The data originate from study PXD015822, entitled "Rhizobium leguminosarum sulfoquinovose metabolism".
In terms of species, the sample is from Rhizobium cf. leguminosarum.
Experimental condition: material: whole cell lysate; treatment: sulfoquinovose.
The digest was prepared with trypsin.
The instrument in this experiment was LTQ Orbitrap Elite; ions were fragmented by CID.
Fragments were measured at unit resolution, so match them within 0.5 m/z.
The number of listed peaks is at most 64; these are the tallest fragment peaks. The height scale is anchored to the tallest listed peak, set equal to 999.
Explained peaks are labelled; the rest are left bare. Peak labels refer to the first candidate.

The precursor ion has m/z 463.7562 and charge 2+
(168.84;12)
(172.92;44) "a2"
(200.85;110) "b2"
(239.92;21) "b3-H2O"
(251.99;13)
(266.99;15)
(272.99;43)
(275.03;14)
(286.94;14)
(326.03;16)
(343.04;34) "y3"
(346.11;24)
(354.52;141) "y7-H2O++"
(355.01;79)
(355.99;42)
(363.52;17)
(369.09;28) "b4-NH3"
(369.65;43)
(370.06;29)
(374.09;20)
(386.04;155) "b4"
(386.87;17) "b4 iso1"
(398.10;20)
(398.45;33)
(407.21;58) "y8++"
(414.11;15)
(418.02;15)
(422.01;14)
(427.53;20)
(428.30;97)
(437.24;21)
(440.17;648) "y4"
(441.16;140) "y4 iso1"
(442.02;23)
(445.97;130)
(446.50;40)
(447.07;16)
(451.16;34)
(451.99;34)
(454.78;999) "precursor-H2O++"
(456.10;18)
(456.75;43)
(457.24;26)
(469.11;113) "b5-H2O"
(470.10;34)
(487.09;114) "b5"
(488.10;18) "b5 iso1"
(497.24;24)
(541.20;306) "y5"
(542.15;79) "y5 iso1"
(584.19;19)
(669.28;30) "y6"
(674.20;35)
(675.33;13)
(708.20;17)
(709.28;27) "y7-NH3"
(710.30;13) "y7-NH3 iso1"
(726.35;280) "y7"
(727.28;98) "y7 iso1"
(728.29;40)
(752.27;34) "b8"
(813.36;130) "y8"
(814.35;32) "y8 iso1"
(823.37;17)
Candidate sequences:
1. ISGQTPPAR - 0.99
Elemental formula: C39H67N13O13
Precursor error: -0.3 ppm
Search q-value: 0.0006
Order not shown by the fragments: P7-A8